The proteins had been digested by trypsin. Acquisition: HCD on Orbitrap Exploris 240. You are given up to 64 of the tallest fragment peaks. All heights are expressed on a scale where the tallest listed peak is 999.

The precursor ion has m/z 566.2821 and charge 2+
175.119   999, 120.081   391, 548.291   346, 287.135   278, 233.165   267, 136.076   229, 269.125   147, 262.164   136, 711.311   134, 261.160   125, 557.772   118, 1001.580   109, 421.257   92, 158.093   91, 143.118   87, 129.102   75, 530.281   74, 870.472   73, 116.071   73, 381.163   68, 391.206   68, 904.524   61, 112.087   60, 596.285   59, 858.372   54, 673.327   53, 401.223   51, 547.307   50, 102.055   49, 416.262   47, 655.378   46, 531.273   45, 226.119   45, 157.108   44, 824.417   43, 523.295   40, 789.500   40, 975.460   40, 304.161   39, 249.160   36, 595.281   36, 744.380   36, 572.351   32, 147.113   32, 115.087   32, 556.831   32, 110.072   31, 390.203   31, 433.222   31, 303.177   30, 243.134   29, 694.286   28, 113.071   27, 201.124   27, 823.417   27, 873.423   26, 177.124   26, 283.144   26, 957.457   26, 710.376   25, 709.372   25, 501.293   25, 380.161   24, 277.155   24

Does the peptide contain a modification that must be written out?
No, nothing to report.

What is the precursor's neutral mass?
1130.550 Da; that is (m/z − 1.00728) times 2.

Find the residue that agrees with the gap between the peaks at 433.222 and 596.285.
For a gap of 163.063, the match is tyrosine (Y), with residue mass 163.063.

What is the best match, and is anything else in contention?
  RFEYDFVR (confident, 99%)

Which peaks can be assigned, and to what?
m/z 102.055: immonium E
m/z 112.087: immonium R-NH3
m/z 120.081: immonium F
m/z 136.076: immonium Y
m/z 157.108: y1-H2O
m/z 158.093: y1-NH3
m/z 175.119: y1
m/z 421.257: y3
m/z 433.222: b3
m/z 557.772: p-NH3^2
m/z 596.285: b4
m/z 694.286: b5-NH3
m/z 711.311: b5
m/z 957.457: b7
m/z 975.460: y7

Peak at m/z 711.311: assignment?
For m/z 711.311, the assignment is b5: the first 5 residues (RFEYD), charge 1+.